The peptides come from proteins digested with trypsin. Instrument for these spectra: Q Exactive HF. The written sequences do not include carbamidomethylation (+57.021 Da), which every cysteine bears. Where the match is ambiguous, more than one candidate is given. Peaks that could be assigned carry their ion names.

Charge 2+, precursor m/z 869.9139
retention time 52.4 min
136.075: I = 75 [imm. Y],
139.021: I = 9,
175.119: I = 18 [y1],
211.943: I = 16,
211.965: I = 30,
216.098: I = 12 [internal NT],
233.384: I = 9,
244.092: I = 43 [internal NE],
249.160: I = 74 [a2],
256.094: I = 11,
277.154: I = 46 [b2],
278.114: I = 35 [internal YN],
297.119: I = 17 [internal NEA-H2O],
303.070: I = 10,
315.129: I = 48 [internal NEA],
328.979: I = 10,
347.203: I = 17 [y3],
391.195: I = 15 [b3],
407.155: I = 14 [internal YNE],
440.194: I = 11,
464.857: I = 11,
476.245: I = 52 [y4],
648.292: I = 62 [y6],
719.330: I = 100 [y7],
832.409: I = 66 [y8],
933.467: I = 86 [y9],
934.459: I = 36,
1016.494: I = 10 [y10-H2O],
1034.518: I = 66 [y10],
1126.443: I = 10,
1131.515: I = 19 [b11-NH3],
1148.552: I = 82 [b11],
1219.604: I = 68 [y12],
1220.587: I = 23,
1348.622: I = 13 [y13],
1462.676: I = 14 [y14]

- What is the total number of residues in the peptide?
  16 amino acid residues.

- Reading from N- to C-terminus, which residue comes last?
  R, arginine.

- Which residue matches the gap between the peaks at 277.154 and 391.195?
  Spacing 114.041 -> asparagine (N), residue mass 114.043.

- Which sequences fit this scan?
  LYNEANTTLAGDETAR
Probability correct: 0.99
Next best: none

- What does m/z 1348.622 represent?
  The peak at m/z 1348.622 is the ion y13, which here means the last 13 residues (EANTTLAGDETAR), charge 1+.